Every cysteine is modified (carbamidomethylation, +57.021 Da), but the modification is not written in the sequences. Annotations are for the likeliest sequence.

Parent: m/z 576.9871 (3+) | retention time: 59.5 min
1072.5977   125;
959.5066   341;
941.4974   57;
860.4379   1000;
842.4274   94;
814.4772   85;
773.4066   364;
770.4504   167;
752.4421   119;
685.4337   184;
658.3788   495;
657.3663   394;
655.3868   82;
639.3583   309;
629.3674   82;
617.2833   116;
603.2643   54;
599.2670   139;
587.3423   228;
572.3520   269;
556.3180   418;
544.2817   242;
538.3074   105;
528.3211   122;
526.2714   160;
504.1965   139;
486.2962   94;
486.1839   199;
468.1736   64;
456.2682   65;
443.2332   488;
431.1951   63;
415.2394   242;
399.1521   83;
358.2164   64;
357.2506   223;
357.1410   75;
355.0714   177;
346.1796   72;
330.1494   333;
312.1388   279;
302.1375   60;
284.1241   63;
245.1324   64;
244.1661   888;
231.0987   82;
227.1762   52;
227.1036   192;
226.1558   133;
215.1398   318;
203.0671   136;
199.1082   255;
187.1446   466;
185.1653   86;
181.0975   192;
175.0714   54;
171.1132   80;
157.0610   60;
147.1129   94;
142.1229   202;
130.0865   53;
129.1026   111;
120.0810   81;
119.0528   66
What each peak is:
- y1-H2O, 129.1026
- y1-NH3, 130.0865
- y1, 147.1129
- internal-TP-CO, 171.1132
- internal-SD-CO, 175.0714
- internal-TP-H2O, 181.0975
- a2, 187.1446
- internal-TP, 199.1082
- internal-SD, 203.0671
- b2, 215.1398
- y2-H2O, 226.1558
- internal-LL, 227.1762
- internal-TE, 231.0987
- y2, 244.1661
- internal-ML, 245.1324
- internal-VSD-H2O, 284.1241
- internal-VSD, 302.1375
- internal-PTM-H2O, 312.1388
- internal-PTM, 330.1494
- internal-TML, 346.1796
- y3, 357.2506
- internal-MLL, 358.2164
- internal-TPTM, 431.1951
- internal-PTML, 443.2332
- y4, 486.2962
- b5-H2O, 526.2714
- b5, 544.2817
- internal-PTMLL, 556.3180
- y5, 587.3423
- a6, 629.3674
- b6-H2O, 639.3583
- internal-PTMLLV, 655.3868
- b6, 657.3663
- y6, 658.3788
- b7-H2O, 752.4421
- b7, 770.4504
- y7, 773.4066
- y8-H2O, 842.4274
- y8, 860.4379
- y9-H2O, 941.4974
- y9, 959.5066
- y10, 1072.5977
Call: ITPTMLLVSDATELPK (confident, 99%)
Mods: none
Chemical formula: C77H133N17O25S
Monoisotopic mass: 1727.9379 Da
Error: +0.9 ppm
Precursor neutral mass: 1727.939 Da
Order not fixed by the main ion series: I1-T2, P3-M5

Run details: Sample species: Fusarium graminearum. The study characterises heat shock-induced stress granule-like structures in the wheat pathogen Fusarium graminearum, using purification followed by RNA-seq and proteomics. Proteins in the stress granule-enriched fraction were compared with whole-cell lysate under heat shock to find putative stress granule components, such as the mRNA export factor FgYra1. Sample conditions: extract: stress granule-enriched fraction. The proteins underwent trypsin digestion. Measured on Q Exactive.